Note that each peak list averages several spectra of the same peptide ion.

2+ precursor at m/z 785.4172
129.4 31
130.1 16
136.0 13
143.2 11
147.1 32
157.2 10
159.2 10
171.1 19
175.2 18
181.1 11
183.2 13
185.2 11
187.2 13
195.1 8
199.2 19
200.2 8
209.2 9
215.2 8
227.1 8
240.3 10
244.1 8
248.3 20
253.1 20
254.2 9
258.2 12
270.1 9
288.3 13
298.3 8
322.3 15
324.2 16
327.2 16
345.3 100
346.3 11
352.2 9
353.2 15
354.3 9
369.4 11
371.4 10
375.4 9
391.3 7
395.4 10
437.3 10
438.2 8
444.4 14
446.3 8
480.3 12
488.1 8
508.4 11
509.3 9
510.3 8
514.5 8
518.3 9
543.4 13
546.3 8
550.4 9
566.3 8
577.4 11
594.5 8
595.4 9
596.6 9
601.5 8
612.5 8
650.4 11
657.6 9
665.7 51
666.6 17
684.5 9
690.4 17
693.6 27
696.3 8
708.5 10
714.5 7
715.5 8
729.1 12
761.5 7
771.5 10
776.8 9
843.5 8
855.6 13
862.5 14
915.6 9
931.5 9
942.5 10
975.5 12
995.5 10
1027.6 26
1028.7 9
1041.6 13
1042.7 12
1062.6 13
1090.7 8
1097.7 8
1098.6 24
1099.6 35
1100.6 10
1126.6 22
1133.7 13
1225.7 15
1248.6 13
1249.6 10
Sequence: LAHDASLFGDVVPTK
P(correct): 0.99
Modified residues: none
Calculated mass: 1568.8199 Da
Intensity explained: 39%
Cleavages seen: 13 of 14
Identified fragments: y1 at 147.1 | a2 at 157.2 | b2 at 185.2 | y2 at 248.3 | b3 at 322.3 | y3-H2O at 327.2 | y3 at 345.3 | b4 at 437.3 | y4 at 444.4 | a5 at 480.3 | b5 at 508.4 | b10^2+ at 514.5 | y5 at 543.4 | b6-H2O at 577.4 | b6 at 595.4 | b7-H2O at 690.4 | y13^2+ at 693.6 | b7 at 708.5 | y7 at 715.5 | y14^2+ at 729.1 | b8 at 855.6 | y8 at 862.5 | y9 at 975.5 | b10 at 1027.6 | b10 13C at 1028.7 | y10 at 1062.6 | b11 at 1126.6 | y11 at 1133.7 | b12 at 1225.7 | y12 at 1248.6 | y12 13C at 1249.6

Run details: The sample analysed here came from Zea mays. Precursor fragmentation: HCD. Fragment tolerance: 0.5 m/z.